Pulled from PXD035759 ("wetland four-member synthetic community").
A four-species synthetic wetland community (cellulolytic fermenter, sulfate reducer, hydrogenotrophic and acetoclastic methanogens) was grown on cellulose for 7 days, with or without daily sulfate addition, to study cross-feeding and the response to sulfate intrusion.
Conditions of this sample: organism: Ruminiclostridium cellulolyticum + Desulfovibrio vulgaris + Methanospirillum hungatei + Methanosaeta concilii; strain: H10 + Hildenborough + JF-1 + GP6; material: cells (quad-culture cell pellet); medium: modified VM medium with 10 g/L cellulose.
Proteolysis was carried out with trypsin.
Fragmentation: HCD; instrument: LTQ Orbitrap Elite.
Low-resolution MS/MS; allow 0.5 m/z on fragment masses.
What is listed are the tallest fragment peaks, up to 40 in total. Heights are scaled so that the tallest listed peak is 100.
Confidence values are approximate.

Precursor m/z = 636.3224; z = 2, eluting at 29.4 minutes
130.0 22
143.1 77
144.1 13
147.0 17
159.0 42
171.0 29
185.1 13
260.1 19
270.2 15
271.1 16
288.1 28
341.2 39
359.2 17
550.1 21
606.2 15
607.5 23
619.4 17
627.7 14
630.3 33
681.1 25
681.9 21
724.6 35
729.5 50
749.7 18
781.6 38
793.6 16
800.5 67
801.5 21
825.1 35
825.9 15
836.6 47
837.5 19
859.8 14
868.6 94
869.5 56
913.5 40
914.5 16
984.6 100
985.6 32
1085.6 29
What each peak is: {"a2": 260.1, "b2-H2O": 270.2, "b2-NH3": 271.1, "b2": 288.1, "b3-H2O": 341.2, "b3": 359.2, "p-H2O^2": 627.7, "y5": 630.3, "y6": 729.5, "y7": 800.5, "y7 isotope": 801.5, "y8": 913.5, "y8 isotope": 914.5, "y9": 984.6, "y9 isotope": 985.6, "y10": 1085.6}
Putative IDs:
- WTALAVRPDQD (secure)
Calculated monoisotopic mass: 1270.6306 Da
Mass error: -0.3 ppm
Intensity explained: 43%
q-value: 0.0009
From protein: Glucanase (Ccel_0732, B8I7V4)
Residues: 464-474
Organism: Ruminiclostridium cellulolyticum
Cleavage: one end was not made by the enzyme
Residues whose order the peaks leave open: R7-D11